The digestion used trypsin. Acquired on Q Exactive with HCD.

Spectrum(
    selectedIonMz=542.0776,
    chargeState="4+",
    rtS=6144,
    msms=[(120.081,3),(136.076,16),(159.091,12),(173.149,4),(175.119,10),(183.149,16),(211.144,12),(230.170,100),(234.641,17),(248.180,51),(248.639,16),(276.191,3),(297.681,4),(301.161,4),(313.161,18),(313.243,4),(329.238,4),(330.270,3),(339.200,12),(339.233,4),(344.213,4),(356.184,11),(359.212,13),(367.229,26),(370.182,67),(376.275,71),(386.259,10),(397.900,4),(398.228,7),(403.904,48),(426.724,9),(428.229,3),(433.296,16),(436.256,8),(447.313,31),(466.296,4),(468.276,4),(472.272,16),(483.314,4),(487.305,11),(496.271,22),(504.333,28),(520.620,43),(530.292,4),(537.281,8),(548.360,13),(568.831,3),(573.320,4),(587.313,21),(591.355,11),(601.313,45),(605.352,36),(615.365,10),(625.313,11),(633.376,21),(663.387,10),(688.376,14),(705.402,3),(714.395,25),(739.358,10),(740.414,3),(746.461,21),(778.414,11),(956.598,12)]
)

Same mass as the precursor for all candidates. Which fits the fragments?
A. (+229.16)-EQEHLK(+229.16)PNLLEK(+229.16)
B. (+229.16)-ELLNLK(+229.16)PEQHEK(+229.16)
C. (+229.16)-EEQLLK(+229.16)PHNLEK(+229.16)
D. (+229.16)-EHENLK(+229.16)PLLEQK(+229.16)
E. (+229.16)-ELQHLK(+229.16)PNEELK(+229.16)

Best fit: D
How many b and y ions does each candidate match? 2 for A, 2 for B, 2 for C, 16 for D and 2 for E.

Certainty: 99%
Fragment matches: int PL-CO at 183.149; int PL at 211.144; tag ion at 230.170; b2++ at 248.639; b3++ at 313.161; b1+ at 359.212; b4++ at 370.182; y1+ at 376.275; b6+++ at 403.904; b5++ at 426.724; b7+++ at 436.256; a2+ at 468.276; y2-NH3+ at 487.305; b2+ at 496.271; y2+ at 504.333; b6++ at 605.352; y3-H2O+ at 615.365; b3+ at 625.313; y3+ at 633.376; b4+ at 739.358; y4+ at 746.461; y6+ at 956.598